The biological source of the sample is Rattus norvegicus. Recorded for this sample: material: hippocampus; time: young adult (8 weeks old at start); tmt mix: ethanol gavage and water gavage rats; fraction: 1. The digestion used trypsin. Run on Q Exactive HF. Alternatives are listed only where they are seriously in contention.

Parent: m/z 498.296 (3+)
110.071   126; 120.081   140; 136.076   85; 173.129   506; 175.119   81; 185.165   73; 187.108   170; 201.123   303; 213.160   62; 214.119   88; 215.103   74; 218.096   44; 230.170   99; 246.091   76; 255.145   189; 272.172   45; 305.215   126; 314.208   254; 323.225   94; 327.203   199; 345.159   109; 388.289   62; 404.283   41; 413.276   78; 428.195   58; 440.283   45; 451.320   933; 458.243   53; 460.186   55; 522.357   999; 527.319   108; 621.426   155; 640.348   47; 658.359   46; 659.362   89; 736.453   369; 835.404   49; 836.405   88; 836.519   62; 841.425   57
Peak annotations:
- y1, 451.32
- y2, 522.36
- y3, 621.43
- y4, 736.45
- b2, 201.12
- b3, 314.21
- b4, 413.28
- b5, 527.32
- b6, 658.36
- b6-H2O, 640.35
- a2, 173.13
- int VI-CO, 185.17
- int VD-CO, 187.11
- int VI, 213.16
- int VN, 214.12
- int VD, 215.10
- int NM-CO, 218.10
- int NM, 246.09
- int IVN, 327.20
- int VNM, 345.16
- int IVNM, 458.24
- int NMVD, 460.19
- whole tag, 305.22
Proposed peptide: TVIVNMVDVAK(tmtpro) 99%
Modified residues: a TMTpro tag on K11
Molecular formula: C60[13C]7H118N14[15N]2O19S
Calculated monoisotopic mass: 1491.8655 Da
Cleavages seen: 9 of 10
Neutral mass: 1491.866 Da
Residues the ladder does not order: T1-V2